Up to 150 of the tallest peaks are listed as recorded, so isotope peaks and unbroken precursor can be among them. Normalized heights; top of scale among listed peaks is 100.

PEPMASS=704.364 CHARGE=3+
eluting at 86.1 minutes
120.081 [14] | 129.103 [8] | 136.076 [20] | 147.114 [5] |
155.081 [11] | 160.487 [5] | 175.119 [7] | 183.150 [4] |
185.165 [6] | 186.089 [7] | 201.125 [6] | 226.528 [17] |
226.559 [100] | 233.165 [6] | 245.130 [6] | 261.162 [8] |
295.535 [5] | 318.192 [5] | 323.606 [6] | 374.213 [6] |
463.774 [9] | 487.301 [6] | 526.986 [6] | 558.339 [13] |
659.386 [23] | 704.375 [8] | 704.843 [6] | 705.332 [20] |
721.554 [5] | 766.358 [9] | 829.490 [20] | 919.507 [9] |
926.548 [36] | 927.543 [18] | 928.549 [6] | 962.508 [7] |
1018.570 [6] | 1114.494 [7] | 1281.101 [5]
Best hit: IPFMYNYANAPGLTAIQAR - secure, 99%
Modifications: none
Chemical formula: C97H147N25O26S
Intensity explained: 47%
Backbone bonds with an ion: 9 of 18
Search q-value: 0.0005
Source protein: Glycoside hydrolase family 92 protein (FOMPIDRAFT_62080, S8F5G2)
Neutral mass: 2110.070 Da
Fragment matches:
926.548 → y9
659.386 → y6
136.076 → imm(Y)
829.490 → y8
927.543 → y9 iso1
120.081 → imm(F)
558.339 → y5
155.081 → PG internal
766.358 → b6
463.774 → y9++
186.089 → AN internal
175.119 → y1
1114.494 → b9
928.549 → y9 iso2
374.213 → y3
487.301 → y4
245.130 → PF internal
183.150 → a2

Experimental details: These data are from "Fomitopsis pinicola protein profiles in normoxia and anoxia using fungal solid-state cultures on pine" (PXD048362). The sample originates from Fomitopsis pinicola. Proteins were proteolysed with trypsin. For these measurements the instrument was Orbitrap Exploris 480.